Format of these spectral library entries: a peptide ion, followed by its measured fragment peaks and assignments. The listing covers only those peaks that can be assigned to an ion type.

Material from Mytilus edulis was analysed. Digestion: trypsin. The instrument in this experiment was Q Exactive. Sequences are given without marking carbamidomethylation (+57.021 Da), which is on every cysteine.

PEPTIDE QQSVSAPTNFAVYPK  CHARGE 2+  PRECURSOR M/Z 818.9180
mz:120.080, rel_int:194, id:imm F;
mz:129.102, rel_int:273, id:y1-H2O;
mz:136.075, rel_int:283, id:imm Y;
mz:147.113, rel_int:233, id:y1;
mz:219.112, rel_int:163, id:int FA;
mz:226.154, rel_int:186, id:y2-H2O;
mz:239.113, rel_int:415, id:b2-H2O;
mz:240.097, rel_int:875, id:b2-NH3;
mz:244.165, rel_int:1000, id:y2;
mz:256.128, rel_int:168, id:int SAP;
mz:257.123, rel_int:325, id:b2;
mz:295.138, rel_int:145, id:int PTN-H2O;
mz:313.150, rel_int:234, id:int PTN;
mz:326.147, rel_int:328, id:b3-H2O;
mz:327.127, rel_int:551, id:b3-NH3;
mz:344.155, rel_int:188, id:b3;
mz:407.230, rel_int:540, id:y3;
mz:425.211, rel_int:217, id:b4-H2O;
mz:426.198, rel_int:157, id:b4-NH3;
mz:432.223, rel_int:187, id:int NFAV;
mz:460.218, rel_int:274, id:int PTNF;
mz:506.295, rel_int:158, id:y4;
mz:513.231, rel_int:196, id:b5-NH3;
mz:531.253, rel_int:521, id:int PTNFA;
mz:577.333, rel_int:217, id:y5;
mz:583.278, rel_int:183, id:b6-H2O;
mz:630.322, rel_int:485, id:int PTNFAV;
mz:809.912, rel_int:146, id:parent-H2O++;
mz:810.411, rel_int:187, id:parent-NH3++;
mz:895.422, rel_int:145, id:b9-H2O;
mz:1036.542, rel_int:990, id:y9;
mz:1107.583, rel_int:286, id:y10;
mz:1194.610, rel_int:592, id:y11;
mz:1195.613, rel_int:696, id:y11 13C;
mz:1212.607, rel_int:212, id:b12-H2O;
mz:1213.591, rel_int:199, id:b12-NH3;
mz:1380.712, rel_int:287, id:y13;
mz:1381.714, rel_int:368, id:y13 13C
Probability: 0.99

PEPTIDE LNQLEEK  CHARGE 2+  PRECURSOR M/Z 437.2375
mz:84.045, rel_int:76, id:imm E-H2O;
mz:84.081, rel_int:320, id:imm K-NH3;
mz:86.097, rel_int:1000, id:imm L/I;
mz:87.055, rel_int:34, id:imm N;
mz:101.071, rel_int:62, id:imm Q;
mz:102.055, rel_int:60, id:imm E;
mz:129.102, rel_int:321, id:y1-H2O;
mz:130.086, rel_int:157, id:y1-NH3;
mz:147.113, rel_int:197, id:y1;
mz:200.139, rel_int:33, id:a2;
mz:211.108, rel_int:59, id:b2-NH3;
mz:228.133, rel_int:60, id:b2;
mz:242.150, rel_int:21, id:int QL;
mz:243.109, rel_int:65, id:int NQ;
mz:243.134, rel_int:19, id:int LE;
mz:258.145, rel_int:106, id:y2-H2O;
mz:276.155, rel_int:92, id:y2;
mz:339.165, rel_int:38, id:b3-NH3;
mz:356.188, rel_int:77, id:b3;
mz:387.187, rel_int:107, id:y3-H2O;
mz:405.197, rel_int:56, id:y3;
mz:518.282, rel_int:95, id:y4;
mz:628.328, rel_int:44, id:y5-H2O;
mz:629.314, rel_int:76, id:y5-NH3;
mz:646.338, rel_int:58, id:y5;
mz:760.381, rel_int:119, id:y6
Probability: 0.95
Not ruled out: INQLEEK (0.05)